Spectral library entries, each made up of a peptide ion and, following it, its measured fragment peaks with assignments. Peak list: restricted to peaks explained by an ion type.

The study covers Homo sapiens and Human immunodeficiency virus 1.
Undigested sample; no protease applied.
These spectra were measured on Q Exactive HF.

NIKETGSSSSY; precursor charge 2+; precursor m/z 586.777
84.045; 73 E-H2O immonium | 84.081; 886 K-NH3 immonium
86.097; 213 L/I immonium | 102.055; 39 E immonium
136.076; 496 Y immonium | 157.061; 80 internal-SS-H2O
175.071; 119 internal-SS | 182.081; 1000 y1+
200.139; 945 a2+ | 228.134; 296 b2+
251.103; 167 y2-H2O+ | 269.113; 888 y2+
338.134; 52 y3-H2O+ | 356.145; 69 y3+
485.271; 80 b4+ | 643.341; 54 b6+
712.361; 55 b7-H2O+ | 730.373; 144 b7+
799.393; 151 b8-H2O+ | 817.404; 114 b8+
886.426; 177 b9-H2O+ | 904.437; 70 b9+
945.415; 281 y9+ | 973.459; 135 b10-H2O+
991.464; 43 b10+
ID confidence: 99%

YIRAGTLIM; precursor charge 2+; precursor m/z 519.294
74.060; 67 T immonium | 86.097; 1000 L/I immonium
104.053; 113 M immonium | 136.076; 160 Y immonium
150.059; 325 y1+ | 199.181; 26 internal-LI-CO
227.176; 13 internal-LI | 249.160; 38 a2+
263.143; 99 y2+ | 277.155; 11 b2+
433.256; 23 b3+ | 644.352; 33 b6-H2O+
662.362; 87 b6+ | 747.451; 228 a7+
757.436; 52 b7-H2O+ | 761.435; 20 y7+
775.446; 446 b7+ | 860.536; 129 a8+
888.531; 104 b8+
ID confidence: 99%

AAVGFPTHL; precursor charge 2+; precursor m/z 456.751
70.065; 119 P immonium | 72.081; 1000 V immonium
86.096; 221 L/I immonium | 110.071; 94 H immonium
115.087; 287 a2+ | 120.081; 279 F immonium
129.102; 78 internal-VG-CO | 132.102; 62 y1+
143.082; 285 b2+ | 143.118; 98 internal-AV-CO
157.097; 64 internal-VG | 171.113; 49 internal-AV
217.134; 14 internal-FP-CO | 228.135; 32 internal-AVG
239.114; 16 internal-TH | 242.150; 62 b3+
245.128; 39 internal-FP | 251.150; 32 y2-H2O+
269.161; 305 y2+ | 271.176; 14 a4+
299.171; 37 b4+ | 304.166; 22 internal-VGF
318.156; 25 internal-PTH-H2O | 336.167; 90 internal-PTH
370.209; 47 y3+ | 401.219; 18 internal-VGFP
403.198; 17 internal-GFPT | 449.251; 62 y4-H2O+
467.261; 525 y4+ | 483.235; 14 internal-FPTH
614.330; 157 y5+ | 653.341; 24 y6-H2O+
671.351; 269 y6+ | 770.419; 58 y7+
ID confidence: 99%

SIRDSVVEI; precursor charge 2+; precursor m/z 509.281
72.081; 694 V immonium | 84.044; 109 E-H2O immonium
86.096; 1000 L/I immonium | 102.055; 156 E immonium
132.102; 344 y1+ | 173.129; 56 a2+
201.124; 111 b2+ | 229.119; 113 internal-VE
243.134; 526 y2-H2O+ | 261.145; 45 y2+
559.284; 36 b5+ | 630.357; 156 a6+
658.352; 329 b6+ | 729.425; 202 a7+
757.420; 389 b7+ | 858.468; 27 a8+
886.463; 161 b8+
ID confidence: 99%

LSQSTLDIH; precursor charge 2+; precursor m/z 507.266
74.060; 109 T immonium | 84.045; 210 Q-NH3 immonium
86.097; 1000 L/I immonium | 101.071; 250 Q immonium
110.071; 184 H immonium | 156.077; 340 y1+
173.129; 172 a2+ | 183.113; 54 b2-H2O+
201.124; 125 b2+ | 251.150; 32 y2-H2O+
269.161; 225 y2+ | 311.172; 34 b3-H2O+
384.188; 120 y3+ | 417.198; 48 internal-STLD
497.272; 61 y4+ | 598.320; 69 y5+
685.352; 122 y6+ | 795.398; 169 y7-H2O+
796.383; 35 y7-NH3+ | 900.443; 24 y8+
ID confidence: 99%